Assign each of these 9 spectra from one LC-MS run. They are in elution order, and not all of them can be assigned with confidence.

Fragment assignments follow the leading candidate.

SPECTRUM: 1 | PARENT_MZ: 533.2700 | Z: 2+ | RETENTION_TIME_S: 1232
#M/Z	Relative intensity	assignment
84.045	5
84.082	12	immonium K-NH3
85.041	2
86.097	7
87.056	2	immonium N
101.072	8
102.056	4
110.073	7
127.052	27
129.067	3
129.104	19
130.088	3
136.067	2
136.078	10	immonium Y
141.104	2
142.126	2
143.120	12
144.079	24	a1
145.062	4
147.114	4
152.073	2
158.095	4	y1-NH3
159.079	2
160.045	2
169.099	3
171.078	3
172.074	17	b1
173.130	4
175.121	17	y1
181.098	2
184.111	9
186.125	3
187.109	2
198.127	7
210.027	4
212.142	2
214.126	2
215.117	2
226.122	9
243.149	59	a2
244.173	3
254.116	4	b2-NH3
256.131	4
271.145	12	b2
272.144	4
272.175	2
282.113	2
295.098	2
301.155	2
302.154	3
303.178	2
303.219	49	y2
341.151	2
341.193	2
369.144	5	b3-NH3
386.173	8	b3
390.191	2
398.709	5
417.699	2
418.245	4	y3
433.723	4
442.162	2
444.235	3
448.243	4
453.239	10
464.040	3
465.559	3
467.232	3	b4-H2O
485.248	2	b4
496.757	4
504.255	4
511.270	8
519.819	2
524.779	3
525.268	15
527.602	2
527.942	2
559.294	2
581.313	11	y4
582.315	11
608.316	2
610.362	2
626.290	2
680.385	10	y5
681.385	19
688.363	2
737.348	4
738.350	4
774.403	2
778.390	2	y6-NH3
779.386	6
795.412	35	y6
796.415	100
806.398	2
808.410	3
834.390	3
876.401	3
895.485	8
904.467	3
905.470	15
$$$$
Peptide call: [Carbamidomethyl]-NVDVYDKR
Certainty: fair, 80%

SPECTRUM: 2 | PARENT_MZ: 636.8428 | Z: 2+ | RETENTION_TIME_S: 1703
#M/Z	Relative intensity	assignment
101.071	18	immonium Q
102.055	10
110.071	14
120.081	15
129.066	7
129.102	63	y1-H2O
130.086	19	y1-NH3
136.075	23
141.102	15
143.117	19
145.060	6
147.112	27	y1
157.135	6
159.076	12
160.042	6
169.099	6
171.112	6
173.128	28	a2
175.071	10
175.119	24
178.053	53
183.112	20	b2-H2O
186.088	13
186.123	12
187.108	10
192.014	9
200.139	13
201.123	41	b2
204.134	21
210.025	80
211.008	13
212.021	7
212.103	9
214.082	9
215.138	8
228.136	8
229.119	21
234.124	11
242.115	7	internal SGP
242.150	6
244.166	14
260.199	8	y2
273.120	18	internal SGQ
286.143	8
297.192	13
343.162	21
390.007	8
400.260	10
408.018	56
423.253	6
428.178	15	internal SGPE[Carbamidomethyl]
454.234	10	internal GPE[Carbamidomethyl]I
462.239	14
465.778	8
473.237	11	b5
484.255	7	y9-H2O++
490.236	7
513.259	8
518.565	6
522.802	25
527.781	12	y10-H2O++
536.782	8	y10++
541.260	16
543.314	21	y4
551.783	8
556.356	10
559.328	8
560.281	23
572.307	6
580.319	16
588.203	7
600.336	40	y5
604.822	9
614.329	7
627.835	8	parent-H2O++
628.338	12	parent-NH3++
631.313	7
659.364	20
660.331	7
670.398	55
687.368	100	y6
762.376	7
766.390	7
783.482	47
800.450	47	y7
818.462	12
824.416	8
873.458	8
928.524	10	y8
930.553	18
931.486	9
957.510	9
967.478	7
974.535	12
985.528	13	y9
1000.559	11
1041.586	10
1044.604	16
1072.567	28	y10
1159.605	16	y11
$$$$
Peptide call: LSSGQISGPE[Carbamidomethyl]IK
Certainty: fair, 70%

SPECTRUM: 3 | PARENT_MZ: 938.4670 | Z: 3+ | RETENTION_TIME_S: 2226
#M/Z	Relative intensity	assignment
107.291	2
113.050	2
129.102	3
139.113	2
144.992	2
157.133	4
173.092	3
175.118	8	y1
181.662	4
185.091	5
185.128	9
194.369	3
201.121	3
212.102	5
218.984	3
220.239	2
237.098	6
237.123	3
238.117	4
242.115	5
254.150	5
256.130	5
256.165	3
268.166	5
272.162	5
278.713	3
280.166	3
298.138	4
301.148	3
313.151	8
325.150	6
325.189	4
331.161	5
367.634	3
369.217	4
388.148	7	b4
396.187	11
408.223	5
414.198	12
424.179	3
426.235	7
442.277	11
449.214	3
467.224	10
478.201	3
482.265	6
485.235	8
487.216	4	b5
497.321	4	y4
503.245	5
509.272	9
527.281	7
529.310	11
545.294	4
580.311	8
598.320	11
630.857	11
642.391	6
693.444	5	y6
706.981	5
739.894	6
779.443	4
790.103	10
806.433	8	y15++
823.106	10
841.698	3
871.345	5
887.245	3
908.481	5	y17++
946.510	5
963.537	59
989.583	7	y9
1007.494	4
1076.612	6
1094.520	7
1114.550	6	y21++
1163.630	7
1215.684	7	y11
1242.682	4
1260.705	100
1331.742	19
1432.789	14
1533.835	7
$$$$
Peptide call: DSQGVVPAEN[Deamidated]GFPQGNPEPQAPVPKPR
Certainty: fair, 80%

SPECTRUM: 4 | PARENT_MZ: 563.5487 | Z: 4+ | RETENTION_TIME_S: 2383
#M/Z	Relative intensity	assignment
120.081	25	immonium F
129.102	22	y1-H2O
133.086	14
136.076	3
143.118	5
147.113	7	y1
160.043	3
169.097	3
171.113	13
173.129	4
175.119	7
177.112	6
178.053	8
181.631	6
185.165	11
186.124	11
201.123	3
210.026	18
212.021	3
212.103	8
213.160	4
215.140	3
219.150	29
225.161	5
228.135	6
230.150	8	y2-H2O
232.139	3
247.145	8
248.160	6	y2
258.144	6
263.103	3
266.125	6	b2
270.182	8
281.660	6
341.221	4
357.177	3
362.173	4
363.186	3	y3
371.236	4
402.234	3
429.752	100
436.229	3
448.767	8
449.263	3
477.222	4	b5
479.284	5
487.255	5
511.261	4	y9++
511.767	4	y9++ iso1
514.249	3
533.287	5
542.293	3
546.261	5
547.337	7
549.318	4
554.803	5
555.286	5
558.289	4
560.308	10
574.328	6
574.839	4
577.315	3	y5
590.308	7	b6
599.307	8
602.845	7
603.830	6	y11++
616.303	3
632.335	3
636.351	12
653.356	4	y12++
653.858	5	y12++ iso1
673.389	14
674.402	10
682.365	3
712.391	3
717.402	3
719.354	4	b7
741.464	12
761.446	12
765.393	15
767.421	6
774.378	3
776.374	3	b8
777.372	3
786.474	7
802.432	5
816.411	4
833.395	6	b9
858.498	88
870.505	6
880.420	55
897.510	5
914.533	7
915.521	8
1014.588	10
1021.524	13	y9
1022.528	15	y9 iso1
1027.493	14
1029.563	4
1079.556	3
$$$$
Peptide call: [Carbamidomethyl]-AHGPGLEGGLVGKPAEFTIDTK
Certainty: speculative, 20%
Other candidates: AH[Carbamidomethyl]GPGLEGGLVGKPAEFTIDTK, speculative, 15%
Localization is not certain.

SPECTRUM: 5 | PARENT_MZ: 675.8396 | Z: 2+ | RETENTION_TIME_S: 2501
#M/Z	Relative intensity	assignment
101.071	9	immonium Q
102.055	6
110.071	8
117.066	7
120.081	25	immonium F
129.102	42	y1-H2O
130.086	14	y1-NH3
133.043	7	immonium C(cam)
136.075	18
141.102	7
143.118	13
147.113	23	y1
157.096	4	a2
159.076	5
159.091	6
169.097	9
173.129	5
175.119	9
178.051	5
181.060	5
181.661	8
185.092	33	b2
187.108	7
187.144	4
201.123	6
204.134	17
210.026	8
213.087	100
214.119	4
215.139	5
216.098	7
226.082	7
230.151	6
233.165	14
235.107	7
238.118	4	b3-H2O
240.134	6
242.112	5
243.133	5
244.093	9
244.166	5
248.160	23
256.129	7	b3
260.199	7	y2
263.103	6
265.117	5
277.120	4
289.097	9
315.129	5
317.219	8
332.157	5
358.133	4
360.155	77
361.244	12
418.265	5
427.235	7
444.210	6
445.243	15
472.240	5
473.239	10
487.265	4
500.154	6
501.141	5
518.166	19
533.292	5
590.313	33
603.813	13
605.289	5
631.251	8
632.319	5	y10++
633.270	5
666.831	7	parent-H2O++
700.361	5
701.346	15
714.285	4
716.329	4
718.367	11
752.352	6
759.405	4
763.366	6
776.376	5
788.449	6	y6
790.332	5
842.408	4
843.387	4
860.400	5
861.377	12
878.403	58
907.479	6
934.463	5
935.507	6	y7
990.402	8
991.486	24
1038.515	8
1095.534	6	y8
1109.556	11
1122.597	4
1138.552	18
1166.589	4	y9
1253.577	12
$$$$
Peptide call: SPAC[Carbamidomethyl]FTLQE[Carbamidomethyl]LK
Certainty: speculative, 35%

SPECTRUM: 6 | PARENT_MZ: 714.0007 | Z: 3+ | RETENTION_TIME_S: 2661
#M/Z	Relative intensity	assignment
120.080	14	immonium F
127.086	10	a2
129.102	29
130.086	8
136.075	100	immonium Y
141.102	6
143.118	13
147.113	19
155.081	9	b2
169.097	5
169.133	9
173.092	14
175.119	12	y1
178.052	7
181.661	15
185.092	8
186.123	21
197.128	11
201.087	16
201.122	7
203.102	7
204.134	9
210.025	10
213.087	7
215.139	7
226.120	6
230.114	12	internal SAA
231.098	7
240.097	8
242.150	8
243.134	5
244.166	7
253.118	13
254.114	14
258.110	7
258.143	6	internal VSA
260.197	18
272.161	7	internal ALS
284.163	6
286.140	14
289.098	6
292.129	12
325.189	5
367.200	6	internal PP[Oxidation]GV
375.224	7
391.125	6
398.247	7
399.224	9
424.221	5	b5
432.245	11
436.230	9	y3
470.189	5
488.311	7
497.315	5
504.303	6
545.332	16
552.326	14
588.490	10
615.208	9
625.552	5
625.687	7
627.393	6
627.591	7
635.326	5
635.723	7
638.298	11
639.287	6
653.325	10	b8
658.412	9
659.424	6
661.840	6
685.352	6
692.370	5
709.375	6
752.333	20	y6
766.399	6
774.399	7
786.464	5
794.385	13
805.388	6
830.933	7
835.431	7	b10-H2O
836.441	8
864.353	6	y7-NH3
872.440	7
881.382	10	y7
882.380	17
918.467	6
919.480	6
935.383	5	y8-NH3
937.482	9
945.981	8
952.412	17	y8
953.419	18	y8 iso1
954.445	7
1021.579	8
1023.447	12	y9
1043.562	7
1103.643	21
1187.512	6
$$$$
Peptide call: GPP[Oxidation]GVSAALSTYAAENSDNFR
Certainty: fair, 70%

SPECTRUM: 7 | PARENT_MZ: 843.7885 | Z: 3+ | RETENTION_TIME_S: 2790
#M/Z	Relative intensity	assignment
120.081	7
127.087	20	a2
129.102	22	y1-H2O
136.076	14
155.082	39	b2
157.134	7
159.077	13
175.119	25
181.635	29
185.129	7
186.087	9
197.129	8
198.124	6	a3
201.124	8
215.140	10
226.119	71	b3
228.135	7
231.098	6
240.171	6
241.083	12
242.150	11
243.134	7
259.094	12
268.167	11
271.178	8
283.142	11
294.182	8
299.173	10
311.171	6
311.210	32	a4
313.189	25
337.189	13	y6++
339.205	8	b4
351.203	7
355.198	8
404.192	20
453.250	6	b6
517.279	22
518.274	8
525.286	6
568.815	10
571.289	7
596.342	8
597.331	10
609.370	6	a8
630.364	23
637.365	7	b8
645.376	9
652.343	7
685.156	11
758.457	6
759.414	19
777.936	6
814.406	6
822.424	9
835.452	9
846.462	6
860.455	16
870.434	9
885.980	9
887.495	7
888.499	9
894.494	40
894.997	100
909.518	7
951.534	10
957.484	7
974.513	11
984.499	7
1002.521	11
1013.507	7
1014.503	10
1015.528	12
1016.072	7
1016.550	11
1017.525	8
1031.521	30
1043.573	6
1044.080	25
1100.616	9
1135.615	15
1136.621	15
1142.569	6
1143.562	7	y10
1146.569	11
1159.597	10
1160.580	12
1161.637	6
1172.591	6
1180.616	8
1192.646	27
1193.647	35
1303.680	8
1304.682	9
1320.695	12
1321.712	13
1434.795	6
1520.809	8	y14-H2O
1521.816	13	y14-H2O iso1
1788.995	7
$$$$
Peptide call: GPAIGGALPGISIQGPE[Carbamidomethyl]GNLQMPGIK
Certainty: speculative, 20%
Other candidates: GPAIGGALPGISIQGPEGNLQM[Carbamidomethyl]PGIK, speculative, 5%
Localization is not certain.

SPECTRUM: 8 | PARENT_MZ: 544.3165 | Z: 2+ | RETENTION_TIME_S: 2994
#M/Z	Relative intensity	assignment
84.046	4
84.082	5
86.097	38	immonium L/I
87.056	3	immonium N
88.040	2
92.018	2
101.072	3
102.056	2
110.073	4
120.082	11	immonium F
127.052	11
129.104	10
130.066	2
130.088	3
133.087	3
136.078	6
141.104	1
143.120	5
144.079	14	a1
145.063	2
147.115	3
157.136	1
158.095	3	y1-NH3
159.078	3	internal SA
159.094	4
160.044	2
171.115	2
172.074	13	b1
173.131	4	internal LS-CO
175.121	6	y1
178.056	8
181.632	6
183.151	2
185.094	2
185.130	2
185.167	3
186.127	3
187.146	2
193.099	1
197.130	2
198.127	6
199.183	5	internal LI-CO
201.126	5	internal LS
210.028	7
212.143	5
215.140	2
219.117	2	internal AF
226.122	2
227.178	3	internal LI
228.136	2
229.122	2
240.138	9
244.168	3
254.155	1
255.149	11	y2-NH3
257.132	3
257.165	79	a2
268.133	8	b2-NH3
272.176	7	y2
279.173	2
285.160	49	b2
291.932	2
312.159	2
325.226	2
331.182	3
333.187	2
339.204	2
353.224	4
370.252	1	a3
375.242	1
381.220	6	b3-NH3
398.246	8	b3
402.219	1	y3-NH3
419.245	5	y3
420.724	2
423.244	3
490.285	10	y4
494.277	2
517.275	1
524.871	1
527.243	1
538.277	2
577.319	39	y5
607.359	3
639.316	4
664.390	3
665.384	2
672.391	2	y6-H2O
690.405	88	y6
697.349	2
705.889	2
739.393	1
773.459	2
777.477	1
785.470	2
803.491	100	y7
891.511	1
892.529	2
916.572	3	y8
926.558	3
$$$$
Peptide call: [Carbamidomethyl]-NLILSAFPR
Certainty: fair, 80%

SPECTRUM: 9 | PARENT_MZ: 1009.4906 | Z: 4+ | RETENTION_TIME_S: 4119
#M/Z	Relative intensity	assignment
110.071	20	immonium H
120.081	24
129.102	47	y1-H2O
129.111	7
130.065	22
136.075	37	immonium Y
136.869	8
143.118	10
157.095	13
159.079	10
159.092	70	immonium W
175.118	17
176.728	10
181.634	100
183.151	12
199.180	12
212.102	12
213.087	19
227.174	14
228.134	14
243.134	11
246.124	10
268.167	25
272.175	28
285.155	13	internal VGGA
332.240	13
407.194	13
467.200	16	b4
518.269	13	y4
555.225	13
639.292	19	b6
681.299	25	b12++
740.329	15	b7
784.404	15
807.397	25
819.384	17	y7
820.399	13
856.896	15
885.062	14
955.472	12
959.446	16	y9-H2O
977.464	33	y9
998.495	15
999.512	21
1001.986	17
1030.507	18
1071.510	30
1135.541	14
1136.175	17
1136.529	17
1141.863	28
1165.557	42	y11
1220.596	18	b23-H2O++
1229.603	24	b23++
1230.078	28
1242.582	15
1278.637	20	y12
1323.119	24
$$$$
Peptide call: [Carbamidomethyl]-NAHSATTWSGQYVGGAEARINTQWLLTSGTTEANAWK
Certainty: speculative, 20%
Other candidates: NAH[Carbamidomethyl]SATTWSGQYVGGAEARINTQWLLTSGTTEANAWK, speculative, 15%
Localization is not certain.

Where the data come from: Taxonomy: Mus musculus. Sample details: material: keratinocytes; genotype: Cre-inducible TurboID-MAP3K1 transgenic. The protease used was trypsin. MS2 spectra: HCD, acquired on Orbitrap Eclipse.